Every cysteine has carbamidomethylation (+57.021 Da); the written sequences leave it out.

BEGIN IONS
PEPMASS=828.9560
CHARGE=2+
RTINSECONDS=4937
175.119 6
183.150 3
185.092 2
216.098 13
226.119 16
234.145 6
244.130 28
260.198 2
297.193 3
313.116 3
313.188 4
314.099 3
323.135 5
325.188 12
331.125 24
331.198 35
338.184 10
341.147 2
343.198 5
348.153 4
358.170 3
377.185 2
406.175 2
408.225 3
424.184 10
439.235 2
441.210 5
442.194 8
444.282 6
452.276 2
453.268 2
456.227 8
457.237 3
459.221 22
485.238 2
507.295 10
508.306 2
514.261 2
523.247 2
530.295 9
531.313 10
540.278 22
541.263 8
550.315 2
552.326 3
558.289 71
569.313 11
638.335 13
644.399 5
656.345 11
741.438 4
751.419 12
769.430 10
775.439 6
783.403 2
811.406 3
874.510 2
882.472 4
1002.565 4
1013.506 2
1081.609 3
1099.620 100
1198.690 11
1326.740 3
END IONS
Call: TNDKVPGAVMLSLPSK, 99%
PTMs: none; Elemental formula: C72H125N19O23S; Mass error: +3.5 ppm; Matched intensity: 79%; Backbone bonds with an ion: 12 of 15; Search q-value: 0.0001; From protein: Uncharacterized protein (101744109, A0A8R1WIC9); Position in protein: 56-71; Organism: Bombyx mori; Measured neutral mass: 1655.897 Da; Order taken from the database: T1-N2, G7-A8, S15-K16
Annotated peaks: 185.092 = internal PS, 216.098 = b2, 226.119 = internal PGA, 234.145 = y2, 244.130 = internal DK, 313.116 = b3-H2O, 313.188 = y3-H2O, 314.099 = b3-NH3, 325.188 = internal VPGA, 331.125 = b3, 331.198 = y3, 343.198 = internal DKV, 358.170 = internal NDK, 441.210 = b4-H2O, 442.194 = b4-NH3, 444.282 = y4, 456.227 = internal PGAVM, 459.221 = b4, 530.295 = a5, 531.313 = y5, 540.278 = b5-H2O, 541.263 = b5-NH3, 550.315 = y11²⁺, 558.289 = b5, 569.313 = internal PGAVML, 644.399 = y6, 769.430 = y15-H2O²⁺, 775.439 = y7, 783.403 = b8, 874.510 = y8, 882.472 = b9, 1002.565 = y10, 1013.506 = b10, 1081.609 = y11-H2O, 1099.620 = y11, 1198.690 = y12

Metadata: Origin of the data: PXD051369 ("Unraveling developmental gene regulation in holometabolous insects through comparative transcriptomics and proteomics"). Sampled organism(s): Bombyx mori. The sample: material: whole animal; time: egg, freshly laid (white); stage: egg. The digest was prepared with trypsin. Instrument: Orbitrap Exploris 480 (fragmentation by HCD).